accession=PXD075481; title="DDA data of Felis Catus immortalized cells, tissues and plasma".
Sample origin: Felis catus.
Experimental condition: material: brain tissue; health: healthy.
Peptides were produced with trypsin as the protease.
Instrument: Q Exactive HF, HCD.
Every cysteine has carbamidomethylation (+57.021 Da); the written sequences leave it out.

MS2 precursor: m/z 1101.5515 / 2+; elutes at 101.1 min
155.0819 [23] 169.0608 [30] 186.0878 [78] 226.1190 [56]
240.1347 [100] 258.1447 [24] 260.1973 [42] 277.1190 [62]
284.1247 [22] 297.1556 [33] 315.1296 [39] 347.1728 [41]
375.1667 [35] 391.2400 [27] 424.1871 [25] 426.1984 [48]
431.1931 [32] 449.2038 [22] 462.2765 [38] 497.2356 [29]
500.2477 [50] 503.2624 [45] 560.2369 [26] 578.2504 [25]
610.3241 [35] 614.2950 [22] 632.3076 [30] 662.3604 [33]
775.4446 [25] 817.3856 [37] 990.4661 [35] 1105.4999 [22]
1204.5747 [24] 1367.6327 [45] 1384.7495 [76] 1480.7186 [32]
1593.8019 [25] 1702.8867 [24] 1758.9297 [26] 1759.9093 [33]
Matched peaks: 169.0608 = b2-NH3+; 186.0878 = b2+; 260.1973 = y2+; 297.1556 = int. PQA; 315.1296 = b3+; 375.1667 = int. GPGY; 391.2400 = y3+; 426.1984 = b4-NH3+; 462.2765 = y4+; 497.2356 = int. PQAEA; 500.2477 = b5+; 610.3241 = int. PQAEAL; 614.2950 = int. PGYPQA; 662.3604 = y6+; 775.4446 = y7+; 817.3856 = b8+; 1384.7495 = y13+; 1593.8019 = b16-NH3+; 1758.9297 = y17+
Top hit: GQEKGPGYPQAEALLAEAMLK with an M+1 precursor - moderate; GQEKGPGYPQ(+0.98)AEALLAEAMLK - very weak
A deamidated peptide is hard to tell from a heavier isotope of the unmodified one.
Source protein: BAR domain-containing protein (SH3GL2, A0ABI7Y6G9); Location: 79-99; Neutral mass: 2201.088 Da (M+1 peak)